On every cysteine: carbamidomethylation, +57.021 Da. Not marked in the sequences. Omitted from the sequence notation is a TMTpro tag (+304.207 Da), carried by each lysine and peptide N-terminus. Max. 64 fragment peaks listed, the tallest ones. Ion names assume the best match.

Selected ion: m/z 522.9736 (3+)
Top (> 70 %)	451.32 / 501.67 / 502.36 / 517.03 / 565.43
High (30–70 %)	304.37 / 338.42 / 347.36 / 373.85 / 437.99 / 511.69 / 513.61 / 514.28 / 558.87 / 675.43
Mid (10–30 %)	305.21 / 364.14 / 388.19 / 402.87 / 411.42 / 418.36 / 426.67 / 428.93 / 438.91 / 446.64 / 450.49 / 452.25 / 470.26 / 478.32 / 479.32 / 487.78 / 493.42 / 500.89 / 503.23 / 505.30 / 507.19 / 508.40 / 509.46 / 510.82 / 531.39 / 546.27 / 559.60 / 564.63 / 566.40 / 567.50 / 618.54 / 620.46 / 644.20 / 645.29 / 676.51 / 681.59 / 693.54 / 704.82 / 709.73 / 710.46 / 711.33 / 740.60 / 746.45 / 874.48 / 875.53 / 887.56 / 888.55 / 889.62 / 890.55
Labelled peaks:
m/z 347.36: y_3(2+)
m/z 373.85: b_4(2+)
m/z 411.42: y_4(2+)
m/z 437.99: b_5(2+)
m/z 451.32: y_1
m/z 452.25: y_1 iso1
m/z 501.67: b_6(2+)
m/z 511.69: y_6(2+)
m/z 517.03: p-18(3+)
m/z 546.27: b_2
m/z 558.87: b_7(2+)
m/z 565.43: y_2
m/z 566.40: y_2 iso1
m/z 675.43: b_3
m/z 676.51: b_3 iso1
m/z 693.54: y_3
m/z 746.45: b_4
m/z 874.48: b_5
m/z 875.53: b_5 iso1
Peptide candidates:
* QIEAQQNK	almost certain
Elemental formula: C55[13C]14H117N15[15N]4O21 | Monoisotopic mass: 1565.9023 Da | Precursor mass error: -2.1 ppm | Backbone bonds with an ion: 6 of 7 | Protein match: RNA polymerase II-associated protein 3 (RPAP3, Q9H6T3) | Order not shown by the fragments: Q1-I2

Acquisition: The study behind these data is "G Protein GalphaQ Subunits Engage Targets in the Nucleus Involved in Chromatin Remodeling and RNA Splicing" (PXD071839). The sample derives from Homo sapiens. The sample: strain: HEK293A; material: cells; extract: streptavidin pulldown of biotinylated proteins; multiplexed conditions: Galphaq(Q209L)-TurboID, Galphaq(wild type)-TurboID, TurboID-CaaX control. The protein sample was treated with trypsin for digestion. Spectra were acquired by CID fragmentation; the instrument was Orbitrap Fusion. Expect fragment mass errors of up to 0.5 m/z.